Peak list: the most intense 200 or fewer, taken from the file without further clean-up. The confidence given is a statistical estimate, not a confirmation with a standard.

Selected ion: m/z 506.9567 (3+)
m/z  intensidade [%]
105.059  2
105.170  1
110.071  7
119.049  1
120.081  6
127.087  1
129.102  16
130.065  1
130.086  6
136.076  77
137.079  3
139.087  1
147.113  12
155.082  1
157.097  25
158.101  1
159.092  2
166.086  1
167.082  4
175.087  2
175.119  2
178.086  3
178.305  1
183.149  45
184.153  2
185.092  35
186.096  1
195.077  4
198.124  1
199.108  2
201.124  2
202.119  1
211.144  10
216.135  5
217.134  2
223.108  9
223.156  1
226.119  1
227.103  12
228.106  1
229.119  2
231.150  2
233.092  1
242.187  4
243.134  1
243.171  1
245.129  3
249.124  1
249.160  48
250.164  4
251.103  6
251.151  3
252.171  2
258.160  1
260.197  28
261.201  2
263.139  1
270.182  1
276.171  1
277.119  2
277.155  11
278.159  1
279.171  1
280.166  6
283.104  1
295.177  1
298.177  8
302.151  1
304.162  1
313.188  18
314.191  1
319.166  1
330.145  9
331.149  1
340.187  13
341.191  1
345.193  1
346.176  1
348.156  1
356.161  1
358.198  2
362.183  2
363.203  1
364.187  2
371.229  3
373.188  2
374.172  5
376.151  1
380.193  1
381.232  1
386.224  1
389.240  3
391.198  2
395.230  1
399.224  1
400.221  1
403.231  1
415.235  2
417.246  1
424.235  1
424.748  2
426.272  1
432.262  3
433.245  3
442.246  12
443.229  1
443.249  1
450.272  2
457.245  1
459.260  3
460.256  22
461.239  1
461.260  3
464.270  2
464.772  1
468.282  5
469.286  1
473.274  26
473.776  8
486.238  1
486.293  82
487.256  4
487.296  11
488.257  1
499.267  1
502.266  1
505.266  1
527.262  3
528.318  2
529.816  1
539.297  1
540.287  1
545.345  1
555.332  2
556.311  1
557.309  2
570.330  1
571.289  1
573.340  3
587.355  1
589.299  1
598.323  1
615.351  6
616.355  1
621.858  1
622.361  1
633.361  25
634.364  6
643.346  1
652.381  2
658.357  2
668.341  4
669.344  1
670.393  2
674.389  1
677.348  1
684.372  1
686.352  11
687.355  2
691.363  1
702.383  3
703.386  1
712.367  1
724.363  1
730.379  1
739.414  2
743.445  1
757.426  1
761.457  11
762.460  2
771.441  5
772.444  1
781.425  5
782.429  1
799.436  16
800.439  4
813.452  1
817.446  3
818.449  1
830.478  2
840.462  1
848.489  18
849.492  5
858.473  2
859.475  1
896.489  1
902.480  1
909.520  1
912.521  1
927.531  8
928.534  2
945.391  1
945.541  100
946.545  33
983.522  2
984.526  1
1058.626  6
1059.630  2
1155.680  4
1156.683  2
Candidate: IYSPIPSKFPELK, high, 99%
Elemental formula: C74H115N15O19
Calculated mass: 1517.8494 Da
Precursor error: -0.7 ppm
Matched intensity: 83%
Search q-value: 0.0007
Protein match: Tyrosinase copper-binding domain-containing protein (O3P69_004987, A0AAW0UCQ1)
Ion assignments:
120.08	imm(F)
129.10	y1-18
130.09	y1-17
136.08	imm(Y)
137.08	imm(Y) M+1
147.11	y1
157.10	internal-SP-28
158.10	internal-SP-28 M+1
167.08	internal-SP-18
183.15	internal-PI-28
184.15	internal-PI-28 M+1
185.09	internal-SP
186.10	internal-SP M+1
198.12	internal-SK-18
199.11	internal-PE-28
211.14	internal-PI
216.14	internal-SK
217.13	internal-FP-28
223.11	internal-YS-28
227.10	internal-PE
228.11	internal-PE M+1
233.09	internal-YS-18
242.19	y2-18
243.13	internal-EL
243.17	y2-17
245.13	internal-FP
249.16	a2
250.16	a2 M+1
251.10	internal-YS
260.20	y2
261.20	y2 M+1
276.17	internal-KF
277.16	b2
278.16	b2 M+1
280.17	internal-SPI-18
295.18	internal-PSK-18
298.18	internal-SPI
313.19	internal-PSK
314.19	internal-PSK M+1
330.15	internal-YSP-18
331.15	internal-YSP-18 M+1
340.19	internal-PEL
341.19	internal-PEL M+1
345.19	internal-SKF-18
346.18	b3-18
348.16	internal-YSP
356.16	internal-FPE-18
363.20	internal-SKF
364.19	b3
371.23	y3-18
374.17	internal-FPE
381.23	y6^2
389.24	y3
395.23	internal-SPIP
424.75	y7^2
426.27	internal-IPSK
433.25	a4
443.23	b4-18
460.26	internal-PSKF
461.24	b4
461.26	internal-PSKF M+1
464.27	y8-18^2
464.77	y8-18^2 M+1
468.28	y4-18
469.29	y4-18 M+1
473.27	y8^2
473.78	y8^2 M+1
486.29	y4
487.26	internal-FPEL
487.30	y4 M+1
488.26	internal-FPEL M+1
502.27	internal-KFPE
529.82	y9^2
556.31	b5-18
557.31	b10-17^2
615.35	y5-18
616.36	y5-18 M+1
621.86	y11^2
622.36	y11^2 M+1
633.36	y5
634.36	y5 M+1
670.39	internal-PIPSKF
686.35	internal-PSKFPE
687.36	internal-PSKFPE M+1
743.45	y6-18
761.46	y6
762.46	y6 M+1
830.48	y7-18
848.49	y7
849.49	y7 M+1
927.53	y8-18
928.53	y8-18 M+1
945.54	y8
946.55	y8 M+1
1058.63	y9
1059.63	y9 M+1
1155.68	y10
1156.68	y10 M+1

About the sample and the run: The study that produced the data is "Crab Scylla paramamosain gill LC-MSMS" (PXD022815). The sample analysed here came from Scylla paramamosain. Proteins were subjected to digestion with trypsin. Spectra from Orbitrap Fusion Lumos, fragmentation method HCD.